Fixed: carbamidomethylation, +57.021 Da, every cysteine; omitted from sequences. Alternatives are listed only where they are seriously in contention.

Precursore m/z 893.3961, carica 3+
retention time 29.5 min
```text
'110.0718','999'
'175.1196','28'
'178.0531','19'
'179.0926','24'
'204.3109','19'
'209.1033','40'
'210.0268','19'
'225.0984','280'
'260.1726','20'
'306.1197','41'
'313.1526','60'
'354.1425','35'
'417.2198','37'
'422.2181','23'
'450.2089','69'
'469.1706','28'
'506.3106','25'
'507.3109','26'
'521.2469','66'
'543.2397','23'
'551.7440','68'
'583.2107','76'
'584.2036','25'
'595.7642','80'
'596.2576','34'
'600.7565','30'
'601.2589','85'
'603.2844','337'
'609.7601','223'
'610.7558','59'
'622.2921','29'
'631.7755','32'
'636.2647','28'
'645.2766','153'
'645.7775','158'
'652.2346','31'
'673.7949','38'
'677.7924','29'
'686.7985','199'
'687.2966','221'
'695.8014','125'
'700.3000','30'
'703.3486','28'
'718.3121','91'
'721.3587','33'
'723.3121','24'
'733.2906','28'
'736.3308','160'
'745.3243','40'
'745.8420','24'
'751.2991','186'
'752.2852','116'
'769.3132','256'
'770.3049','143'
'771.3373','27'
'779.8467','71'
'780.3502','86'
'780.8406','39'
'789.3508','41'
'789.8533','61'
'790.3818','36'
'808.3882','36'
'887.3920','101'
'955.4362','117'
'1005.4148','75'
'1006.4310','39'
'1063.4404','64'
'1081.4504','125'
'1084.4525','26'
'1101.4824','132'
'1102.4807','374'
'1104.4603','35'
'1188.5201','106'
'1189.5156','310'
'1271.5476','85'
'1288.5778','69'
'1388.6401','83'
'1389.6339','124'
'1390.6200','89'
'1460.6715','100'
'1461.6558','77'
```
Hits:
1. HSENDSVPSQHATVSPGTEN(+0.98)GEQNR (0.99)
PTMs: deamidation on N20; Mass error: +2.4 ppm; Share of listed intensity explained: 80%; Bond coverage: 15 of 24; Source protein: Methylcytosine dioxygenase TET1 (Tet1, Q3URK3); Position in protein: 146-170; Stretches of unproven order: H1-S2, N4-D5, S6-V7, P8-Q10, G17-E19, G21-E22, Q23-N24
Matched peaks: {"110.0718": "imm. H", "175.1196": "y1", "209.1033": "int(HA)", "225.0984": "b2", "313.1526": "int(PSQ)", "354.1425": "b3", "417.2198": "y3", "450.2089": "int(PSQH)", "521.2469": "int(PSQHA)", "551.7440": "y10 2+", "583.2107": "b5", "600.7565": "b11-H2O 2+", "601.2589": "b11-NH3 2+", "603.2844": "y5", "609.7601": "b11 2+", "622.2921": "int(PSQHAT)", "636.2647": "b12-H2O 2+", "645.2766": "b12 2+", "645.7775": "b12 2+ isotope", "652.2346": "b6-H2O", "686.7985": "b13-H2O 2+", "687.2966": "b13-NH3 2+", "695.8014": "b13 2+", "700.3000": "y6-H2O", "718.3121": "y6", "736.3308": "b14-H2O 2+", "745.3243": "b14 2+", "751.2991": "b7-H2O", "752.2852": "b7-NH3", "769.3132": "b7", "779.8467": "b15-H2O 2+", "780.3502": "b15-NH3 2+", "887.3920": "precursor-H2O 3+", "955.4362": "y18 2+", "1005.4148": "y9", "1063.4404": "b10-H2O", "1081.4504": "b10", "1084.4525": "y10-H2O", "1102.4807": "y10", "1189.5156": "y11", "1271.5476": "b12-H2O", "1288.5778": "y12", "1389.6339": "y13", "1390.6200": "b13", "1460.6715": "y14"}

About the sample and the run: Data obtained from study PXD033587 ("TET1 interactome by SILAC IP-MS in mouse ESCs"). Species: Mus musculus. The study asks whether TET1 has catalytic activity-independent functions at bivalent genes in mouse embryonic stem cells by mapping its protein interactome. FLAG-tagged TET1 immunoprecipitates were compared with empty-vector immunoprecipitates by SILAC, in two label-swapped biological replicates. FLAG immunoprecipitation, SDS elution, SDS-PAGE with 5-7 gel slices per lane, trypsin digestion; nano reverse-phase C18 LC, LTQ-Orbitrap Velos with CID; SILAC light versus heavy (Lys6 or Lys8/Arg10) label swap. Recorded for this sample: material: embryonic stem cells; silac mix: Tet1 FLAG IP (light) vs empty vector IP (heavy). Enzyme used for proteolysis: trypsin. Mass spectrometer: LTQ Orbitrap Velos. Fragmentation method: HCD.